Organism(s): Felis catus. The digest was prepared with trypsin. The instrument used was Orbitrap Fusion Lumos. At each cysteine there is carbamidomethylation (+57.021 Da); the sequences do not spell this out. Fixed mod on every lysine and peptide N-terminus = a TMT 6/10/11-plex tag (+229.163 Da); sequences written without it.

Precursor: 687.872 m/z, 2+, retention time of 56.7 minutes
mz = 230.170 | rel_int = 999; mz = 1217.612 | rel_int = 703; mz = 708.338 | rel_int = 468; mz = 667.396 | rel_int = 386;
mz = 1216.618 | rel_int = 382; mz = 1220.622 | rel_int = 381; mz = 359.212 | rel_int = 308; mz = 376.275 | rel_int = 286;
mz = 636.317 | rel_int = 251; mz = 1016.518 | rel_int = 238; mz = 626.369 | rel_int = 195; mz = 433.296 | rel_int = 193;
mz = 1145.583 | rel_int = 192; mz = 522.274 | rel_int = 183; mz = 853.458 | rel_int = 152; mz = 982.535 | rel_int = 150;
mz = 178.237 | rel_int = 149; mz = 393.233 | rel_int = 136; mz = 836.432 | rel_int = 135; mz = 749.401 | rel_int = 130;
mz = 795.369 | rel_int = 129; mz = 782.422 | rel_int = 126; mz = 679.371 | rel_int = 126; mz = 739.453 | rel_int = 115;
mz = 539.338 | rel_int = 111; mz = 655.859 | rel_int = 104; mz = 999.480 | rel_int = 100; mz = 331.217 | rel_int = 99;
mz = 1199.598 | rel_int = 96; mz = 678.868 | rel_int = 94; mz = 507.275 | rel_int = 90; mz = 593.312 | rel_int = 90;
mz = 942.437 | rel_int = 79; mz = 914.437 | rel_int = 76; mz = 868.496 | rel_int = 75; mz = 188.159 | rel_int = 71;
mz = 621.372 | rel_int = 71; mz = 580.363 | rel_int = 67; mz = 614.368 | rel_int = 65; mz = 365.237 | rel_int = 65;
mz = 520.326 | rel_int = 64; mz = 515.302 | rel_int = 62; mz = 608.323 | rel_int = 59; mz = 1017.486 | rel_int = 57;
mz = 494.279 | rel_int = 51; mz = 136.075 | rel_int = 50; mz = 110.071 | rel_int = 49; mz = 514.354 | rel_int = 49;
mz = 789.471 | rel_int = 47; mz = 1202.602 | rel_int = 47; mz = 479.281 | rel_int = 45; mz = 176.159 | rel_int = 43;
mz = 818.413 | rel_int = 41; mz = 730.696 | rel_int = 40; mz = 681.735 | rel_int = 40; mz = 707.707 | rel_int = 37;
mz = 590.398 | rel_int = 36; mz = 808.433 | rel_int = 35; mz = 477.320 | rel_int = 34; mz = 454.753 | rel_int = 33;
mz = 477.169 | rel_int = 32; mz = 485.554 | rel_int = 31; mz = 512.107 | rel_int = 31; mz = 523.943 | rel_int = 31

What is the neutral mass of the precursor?
By the relation M = (m/z − 1.00728) × 2, M is 1373.729 Da.

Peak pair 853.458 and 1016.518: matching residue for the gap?
Gap: 163.060 | Match: tyrosine (Y) | Residue mass: 163.063

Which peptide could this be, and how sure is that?
EYADSFGK
Confidence: 90%

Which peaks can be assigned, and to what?
ion	m/z
y1 +K	376.275
y2 +G	433.296
y3 +F	580.363
y4 +S	667.396
y5 +D	782.422
y6 +A	853.458
y7 +Y	1016.518
b1 +E	359.212
b2 +Y	522.274
b3 +A	593.312
b4 +D	708.338
b5 +S	795.369
b6 +F	942.437
y6-NH3	836.432
a1	331.217
a2	494.279
a6	914.437
prec-H2O(2+)	678.868
imm. Y	136.075
tag ion	230.170
prec-H2O(2+) isotope	679.371
Apparently also in the isolation window: YNELSYK/2 at m/z 687.89, with b2 507.275, y2 539.338, y3 626.369, b3 636.317, y4 739.453, b4 749.401, y5 868.496, y6 982.535